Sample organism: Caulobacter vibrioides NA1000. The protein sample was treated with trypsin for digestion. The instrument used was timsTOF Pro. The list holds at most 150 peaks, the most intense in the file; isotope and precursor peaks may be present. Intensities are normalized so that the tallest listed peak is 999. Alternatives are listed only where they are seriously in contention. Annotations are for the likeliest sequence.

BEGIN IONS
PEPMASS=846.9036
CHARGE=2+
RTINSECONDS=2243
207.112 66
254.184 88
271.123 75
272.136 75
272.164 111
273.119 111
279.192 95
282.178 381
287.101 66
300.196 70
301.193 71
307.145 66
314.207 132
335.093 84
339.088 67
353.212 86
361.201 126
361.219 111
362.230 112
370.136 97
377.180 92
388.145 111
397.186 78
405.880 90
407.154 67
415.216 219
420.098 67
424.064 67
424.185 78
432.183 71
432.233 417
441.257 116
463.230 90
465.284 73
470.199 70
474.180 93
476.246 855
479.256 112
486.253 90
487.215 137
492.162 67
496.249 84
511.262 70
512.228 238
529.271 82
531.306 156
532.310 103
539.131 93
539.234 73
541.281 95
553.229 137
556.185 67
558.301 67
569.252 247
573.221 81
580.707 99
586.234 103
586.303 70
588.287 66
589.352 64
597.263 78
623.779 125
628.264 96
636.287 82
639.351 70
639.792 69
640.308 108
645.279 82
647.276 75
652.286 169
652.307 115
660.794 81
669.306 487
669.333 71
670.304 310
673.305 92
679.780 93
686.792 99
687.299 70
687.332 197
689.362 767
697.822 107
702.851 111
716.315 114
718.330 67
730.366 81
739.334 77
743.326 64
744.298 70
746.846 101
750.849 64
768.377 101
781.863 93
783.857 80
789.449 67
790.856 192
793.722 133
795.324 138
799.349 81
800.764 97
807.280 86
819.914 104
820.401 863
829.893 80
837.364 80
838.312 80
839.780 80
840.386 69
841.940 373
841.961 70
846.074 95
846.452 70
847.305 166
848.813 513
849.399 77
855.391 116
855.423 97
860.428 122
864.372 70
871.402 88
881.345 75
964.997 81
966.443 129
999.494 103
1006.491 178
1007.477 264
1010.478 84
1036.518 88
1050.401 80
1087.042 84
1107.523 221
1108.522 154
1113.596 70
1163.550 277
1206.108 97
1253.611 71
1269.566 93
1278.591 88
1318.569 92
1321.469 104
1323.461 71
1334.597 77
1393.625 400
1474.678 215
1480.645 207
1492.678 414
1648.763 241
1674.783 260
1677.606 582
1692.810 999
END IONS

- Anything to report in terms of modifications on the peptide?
  None.

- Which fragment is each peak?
  361.22 -> y(3), 476.25 -> y(4), 689.36 -> y(6), 820.40 -> y(7), 1006.49 -> y(8), 1107.52 -> y(9), 1278.59 -> y(11), 639.79 -> y(11) 2+, 1393.63 -> y(12), 1492.68 -> y(13), 746.85 -> y(13) 2+, 300.20 -> b(3), 415.22 -> b(4), 529.27 -> b(5), 687.33 -> b(7), 1474.68 -> y(13)-H2O, 781.86 -> y(14)-NH3 2+, 282.18 -> b(3)-H2O, 511.26 -> b(5)-H2O, 512.23 -> b(5)-NH3, 569.25 -> b(6)-NH3, 669.33 -> b(7)-H2O, 855.39 -> b(8)-H2O, 1692.81 -> prec, 273.12 -> int. NGT, 287.10 -> int. DNG, 388.15 -> int. DNGT, 1108.52 -> y(9) isotope

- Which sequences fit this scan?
  #1 ISVDNGTWMNVDVSR - 0.99